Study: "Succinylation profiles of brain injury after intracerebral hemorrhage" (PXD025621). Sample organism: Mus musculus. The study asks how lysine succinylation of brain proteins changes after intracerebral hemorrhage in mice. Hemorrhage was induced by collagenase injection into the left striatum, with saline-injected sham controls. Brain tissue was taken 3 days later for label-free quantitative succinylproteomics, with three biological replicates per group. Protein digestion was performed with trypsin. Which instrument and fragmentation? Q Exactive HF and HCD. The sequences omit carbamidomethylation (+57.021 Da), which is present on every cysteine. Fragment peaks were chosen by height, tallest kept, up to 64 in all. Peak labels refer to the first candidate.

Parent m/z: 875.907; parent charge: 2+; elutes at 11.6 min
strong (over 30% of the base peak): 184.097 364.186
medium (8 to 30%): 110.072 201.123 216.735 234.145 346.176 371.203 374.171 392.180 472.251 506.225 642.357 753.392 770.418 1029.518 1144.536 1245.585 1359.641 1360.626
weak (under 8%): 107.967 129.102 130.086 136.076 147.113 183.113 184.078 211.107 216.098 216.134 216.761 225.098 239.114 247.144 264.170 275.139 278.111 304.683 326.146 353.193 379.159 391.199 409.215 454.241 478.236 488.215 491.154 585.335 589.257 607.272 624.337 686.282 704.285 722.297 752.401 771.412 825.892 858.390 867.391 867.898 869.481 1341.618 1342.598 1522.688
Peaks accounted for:
- a2, 364.186
- y4, 472.251
- y6, 642.357
- y3, 371.203
- b2, 392.180
- a1, 201.123
- y2, 234.145
- y12, 1359.641
- H immonium, 110.072
- b3, 506.225
- y9, 1029.518
- b2-H2O, 374.171
- y7-NH3, 753.392
- y10, 1144.536
- y7, 770.418
- y11, 1245.585
- internal TH, 239.114
- y1-H2O, 129.102
- internal HS, 225.098
- internal NT, 216.098
- y3-H2O, 353.193
- Y immonium, 136.076
- y8, 869.481
- y12-NH3, 1342.598
- y5, 585.335
- b5, 722.297
- b4, 607.272
- y7-H2O, 752.401
- internal THS, 326.146
- prec-NH3^2 13C, 867.898
- y2-H2O, 216.134
- y4-H2O, 454.241
- y1, 147.113
- y13, 1522.688
- internal YN, 278.111
- b5-H2O, 704.285
- prec-NH3^2, 867.391
- b3-H2O, 488.215
- y12-H2O, 1341.618
- y1-NH3, 130.086
- internal NTDC, 491.154
- b4-H2O, 589.257
- internal YNT, 379.159
- a3, 478.236
Sequence: K[Succinyl]YNTDCVQGLTHSK
Certainty: 99%
Other possibilities: nothing close
Intensity explained: 71%; Bonds covered: 13 of 13; From protein: Sodium/potassium-transporting ATPase subunit alpha-3 (Atp1a3, Q6PIC6); Organism: Mus musculus